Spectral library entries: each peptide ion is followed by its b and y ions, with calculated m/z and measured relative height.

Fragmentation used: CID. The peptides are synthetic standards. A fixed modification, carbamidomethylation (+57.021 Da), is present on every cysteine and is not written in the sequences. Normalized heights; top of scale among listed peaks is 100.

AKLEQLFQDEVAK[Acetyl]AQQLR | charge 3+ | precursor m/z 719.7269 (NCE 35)
272.664	2	y4^2
288.203	19	y2
313.223	2	b3
393.235	11	y6^2
416.262	39	y3
428.754	22	y7^2
442.266	4	b4
478.288	9	y8^2
479.771	2	b8^2
537.285	5	b9^2
542.809	4	y9^2
544.320	71	y4
570.325	9	b5
600.323	4	y10^2
601.806	19	b10^2
615.357	97	y5
651.340	35	b11^2
664.352	12	y11^2
683.409	21	b6
686.859	32	b12^2
737.886	5	y12^2
771.912	80	b13^2
785.463	48	y6
794.428	3	y13^2
807.430	70	b14^2
830.477	12	b7
856.500	56	y7
858.457	9	y14^2
871.460	53	b15^2
922.979	2	y15^2
935.489	69	b16^2
955.568	8	y8
958.536	11	b8
979.521	4	y16^2
992.031	100	b17^2
1073.563	3	b9
1084.611	3	y9
1199.638	3	y10
1202.605	11	b10
1301.674	14	b11
1372.711	7	b12
1542.816	1	b13
1613.853	1	b14

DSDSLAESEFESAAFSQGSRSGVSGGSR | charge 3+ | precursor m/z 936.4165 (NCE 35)
405.125	2	b4
463.226	1	y5
475.244	1	y10^2
503.755	5	y11^2
518.209	5	b5
567.784	4	y12^2
589.246	5	b6
611.300	8	y13^2
619.316	1	y7
706.348	3	y8
718.289	7	b7
755.871	9	y16^2
799.388	15	y17^2
805.321	2	b8
862.449	2	y9
863.909	8	y18^2
1001.964	15	y20^2
1006.502	2	y11
1045.480	54	y21^2
1051.451	2	b20^2
1081.432	4	b10
1094.967	1	b21^2
1110.002	54	y22^2
1123.478	4	b22^2
1145.520	100	y23^2
1173.012	1	b23^2
1202.062	16	y24^2
1210.475	4	b11
1216.528	2	b24^2
1245.578	9	y25^2
1273.549	1	b26^2
1297.507	1	b12
1303.092	4	y26^2
1317.065	1	b27^2
1368.544	1	b13
1439.581	1	b14
1586.649	1	b15

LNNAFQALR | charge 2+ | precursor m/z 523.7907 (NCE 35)
175.119	11	y1
228.134	27	b2
288.203	13	y2
342.177	12	b3
359.240	26	y3
410.227	5	y7^2
413.214	32	b4
467.249	13	y8^2
487.299	35	y4
560.283	9	b5
634.367	100	y5
688.341	7	b6
705.404	35	y6
759.378	5	b7
819.447	74	y7
872.462	8	b8
933.490	6	y8

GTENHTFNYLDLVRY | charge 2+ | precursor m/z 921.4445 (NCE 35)
338.182	24	y2
437.251	10	y3
539.221	20	b5
550.335	76	y4
589.267	1	b10^2
640.269	22	b6
646.781	2	b11^2
665.362	36	y5
703.323	3	b12^2
720.867	25	y11^2
752.857	14	b13^2
777.889	21	y12^2
778.446	60	y6
787.337	16	b7
830.908	100	b14^2
842.410	13	y13^2
892.934	5	y14^2
901.380	9	b8
941.509	33	y7
1055.552	46	y8
1064.443	13	b9
1177.527	16	b10
1202.620	66	y9
1292.554	41	b11
1303.668	71	y10
1405.638	8	b12
1440.727	13	y11
1504.707	20	b13

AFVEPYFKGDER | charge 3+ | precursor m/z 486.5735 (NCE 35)
219.113	11	b2
304.162	3	y2
318.181	3	b3
447.224	1	b4
506.248	7	y8^2
570.770	16	y9^2
577.779	2	b10^2
620.304	100	y10^2
693.838	2	y11^2

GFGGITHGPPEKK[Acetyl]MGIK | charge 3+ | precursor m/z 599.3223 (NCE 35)
205.097	3	b2
260.197	1	y2
262.119	2	b3
319.140	2	b4
412.706	1	b9^2
432.224	2	b5
448.259	1	y4
461.233	3	b10^2
525.754	2	b11^2
533.272	2	b6
535.307	8	y9^2
563.818	12	y10^2
589.801	38	b12^2
618.364	1	y5
632.348	3	y11^2
670.331	2	b7
674.854	1	b13^2
682.871	22	y12^2
727.352	2	b8
739.413	9	y13^2
740.374	2	b14^2
746.459	1	y6
767.924	13	y14^2
768.885	4	b15^2
796.435	100	y15^2
824.405	2	b9
825.427	5	b16^2
869.969	2	y16^2
921.458	6	b10
972.555	2	y8
1050.500	2	b11
1069.607	1	y9
1126.629	1	y10

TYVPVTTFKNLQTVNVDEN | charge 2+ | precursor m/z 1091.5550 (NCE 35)
377.130	4	y3
461.239	2	b4
476.199	4	y4
560.308	4	b5
590.242	47	y5
661.356	4	b6
689.310	11	y6
747.404	2	b13^2
762.403	4	b7
790.358	20	y7
796.938	4	b14^2
853.959	11	b15^2
861.439	4	y15^2
903.493	93	b16^2
909.472	22	b8
918.416	16	y8
959.499	4	y17^2
961.007	11	b17^2
1025.528	33	b18^2
1031.500	7	y9
1037.567	7	b9
1145.543	4	y10
1151.609	7	b10
1264.694	29	b11
1273.638	11	y11
1392.752	58	b12
1420.707	11	y12
1493.800	20	b13
1521.754	9	y13
1592.868	100	b14
1622.802	11	y14
1706.911	9	b15
1805.980	4	b16
1818.923	2	y16

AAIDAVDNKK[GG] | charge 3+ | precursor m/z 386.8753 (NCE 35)
143.081	8	b2
252.150	3	y3^2
256.166	3	b3
261.156	1	y1
309.664	4	y4^2
359.198	6	y5^2
371.193	4	b4
394.717	3	y6^2
442.230	5	b5
452.230	28	y7^2
503.294	4	y3
508.772	100	y8^2
541.298	1	b6
544.291	5	y9^2
618.321	12	y4
717.389	2	y5
788.426	2	y6

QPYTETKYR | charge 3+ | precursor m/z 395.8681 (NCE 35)
284.166	82	y4^2
348.687	27	y5^2
399.211	100	y6^2
480.743	91	y7^2
567.325	9	y4